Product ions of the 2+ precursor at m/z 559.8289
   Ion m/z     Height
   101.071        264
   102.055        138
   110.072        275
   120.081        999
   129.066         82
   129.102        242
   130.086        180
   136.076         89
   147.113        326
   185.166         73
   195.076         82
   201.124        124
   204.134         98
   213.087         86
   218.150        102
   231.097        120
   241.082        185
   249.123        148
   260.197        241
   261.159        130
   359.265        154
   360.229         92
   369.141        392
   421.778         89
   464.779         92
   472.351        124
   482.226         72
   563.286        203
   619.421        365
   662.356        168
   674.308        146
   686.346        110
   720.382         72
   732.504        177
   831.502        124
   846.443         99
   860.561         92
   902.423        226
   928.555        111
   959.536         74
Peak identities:
  147.113 y1 +K
  260.197 y2 +L
  359.265 y3 +V
  472.351 y4 +L
  619.421 y5 +F
  732.504 y6 +I
  860.561 y7 +Q
  129.102 y1-H2O
  130.086 y1-NH3
  241.082 b2-H2O
  369.141 b3-H2O
  482.226 b4-H2O
  102.055 a1
  231.097 a2
  261.159 int(IF)
  360.229 int(FLV)
  101.071 immonium Q
  120.081 immonium F
Interpretation: EEQIFLVLK (99%)
Modifications: none
Elemental formula: C53H87N11O15
Precursor error: +4.4 ppm
Backbone bonds with an ion: 7 of 8
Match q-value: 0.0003
Protein match: Serine/threonine-protein kinase BRSK1 (Brsk1, Q5RJI5)
Residues: 605-613
Protein's organism: Mus musculus
Order taken from the database: none

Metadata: The sample derives from Mus musculus. Recorded for this sample: strain: C57BL/10J; extract: SDS lysate, MED FASP LysC and trypsin digest. Peptides were produced with trypsin as the protease. Fragment spectra were generated by HCD and measured on Q Exactive HF.